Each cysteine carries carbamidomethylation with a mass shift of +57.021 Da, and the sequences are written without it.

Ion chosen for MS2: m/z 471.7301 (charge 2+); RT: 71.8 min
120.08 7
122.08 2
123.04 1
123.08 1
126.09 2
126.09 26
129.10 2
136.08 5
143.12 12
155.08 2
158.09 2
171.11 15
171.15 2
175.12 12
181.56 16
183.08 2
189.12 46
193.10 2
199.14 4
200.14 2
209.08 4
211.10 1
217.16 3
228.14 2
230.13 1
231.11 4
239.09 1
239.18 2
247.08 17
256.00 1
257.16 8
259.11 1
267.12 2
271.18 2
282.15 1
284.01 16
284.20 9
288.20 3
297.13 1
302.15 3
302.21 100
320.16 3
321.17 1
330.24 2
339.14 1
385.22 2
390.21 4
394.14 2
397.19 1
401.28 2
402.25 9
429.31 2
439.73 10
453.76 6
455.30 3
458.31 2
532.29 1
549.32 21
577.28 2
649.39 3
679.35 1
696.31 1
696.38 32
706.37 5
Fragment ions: 175.12: y1 +R, 288.20: y2 +L, 402.25: y3 +N, 549.32: y4 +F, 696.38: y5 +F, 247.08: b2 +[Acetyl]-GM[Oxidation], 394.14: b3 +F, 158.09: y1-NH3, 271.18: y2-NH3, 385.22: y3-NH3, 532.29: y4-NH3, 679.35: y5-NH3, 183.08: b2-CH4SO, 439.73: p-CH4SO++, 120.08: imm(F)
Possible peptides:
1. [Acetyl]-GM[Oxidation]FFNLR - 99%
Mods: acetylation on the N-terminus and oxidation on M2
Chemical formula: C43H63N11O11S
Calculated mass: 941.4429 Da
Bond coverage: 5 of 6
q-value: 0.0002
From protein: Mannan polymerase I complex VAN1 subunit (VAN1, P23642)
Organism: Saccharomyces cerevisiae

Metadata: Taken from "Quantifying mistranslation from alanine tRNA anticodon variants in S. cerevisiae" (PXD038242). The sample comes from Saccharomyces cerevisiae. Sample details: material: cells; medium: medium lacking leucine and uracil. Peptides were produced with trypsin as the protease. Fragment spectra were generated by HCD and measured on Orbitrap Eclipse.